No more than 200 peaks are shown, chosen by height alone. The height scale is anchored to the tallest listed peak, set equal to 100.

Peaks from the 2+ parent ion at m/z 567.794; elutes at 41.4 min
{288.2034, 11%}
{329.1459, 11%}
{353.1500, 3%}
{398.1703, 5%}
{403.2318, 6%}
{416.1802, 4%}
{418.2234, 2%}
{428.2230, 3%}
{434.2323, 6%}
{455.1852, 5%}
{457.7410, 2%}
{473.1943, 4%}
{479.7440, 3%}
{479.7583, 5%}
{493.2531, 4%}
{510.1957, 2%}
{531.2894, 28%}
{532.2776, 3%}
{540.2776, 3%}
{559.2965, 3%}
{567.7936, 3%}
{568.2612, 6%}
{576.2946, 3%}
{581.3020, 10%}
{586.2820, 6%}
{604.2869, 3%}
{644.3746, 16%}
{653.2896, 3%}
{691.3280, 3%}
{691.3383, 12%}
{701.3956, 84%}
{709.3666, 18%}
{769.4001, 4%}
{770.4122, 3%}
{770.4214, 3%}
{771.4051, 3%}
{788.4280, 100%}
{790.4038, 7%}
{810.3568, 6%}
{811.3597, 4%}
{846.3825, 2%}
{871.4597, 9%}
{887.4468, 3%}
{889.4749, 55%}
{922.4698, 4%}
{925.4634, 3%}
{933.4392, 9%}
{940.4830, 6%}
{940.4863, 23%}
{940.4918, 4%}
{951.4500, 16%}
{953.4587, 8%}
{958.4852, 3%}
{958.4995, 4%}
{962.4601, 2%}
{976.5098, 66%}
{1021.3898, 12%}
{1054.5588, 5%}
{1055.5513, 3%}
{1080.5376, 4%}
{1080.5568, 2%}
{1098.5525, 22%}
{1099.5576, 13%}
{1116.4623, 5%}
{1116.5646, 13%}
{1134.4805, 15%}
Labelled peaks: y2 +LR at 288.2034, y3 +D at 403.2318, y4 +Q at 531.2894, y5 +L at 644.3746, y6 +G at 701.3956, y7 +S at 788.4280, y8 +T at 889.4749, y9 +S at 976.5098, y7-H2O at 770.4214, y7-NH3 at 771.4051, y8-H2O at 871.4597, y9-H2O at 958.4995, b4-H2O at 329.1459, b5-H2O at 416.1802, b7-H2O at 586.2820, p(2+) at 567.7936
Best candidate: SASTSGLQDLR, probability 99%
Formula: C45H79N15O19
Explained intensity: 57%
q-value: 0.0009
Neutral mass: 1133.573 Da
Specificity: one end was not made by the enzyme

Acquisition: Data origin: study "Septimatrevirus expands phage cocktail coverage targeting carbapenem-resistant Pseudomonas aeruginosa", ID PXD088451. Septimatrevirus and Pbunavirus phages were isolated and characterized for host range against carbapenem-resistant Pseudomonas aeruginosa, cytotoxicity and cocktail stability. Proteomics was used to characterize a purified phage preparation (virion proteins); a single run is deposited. Cleaved with trypsin. Mass spectrometer: timsTOF HT.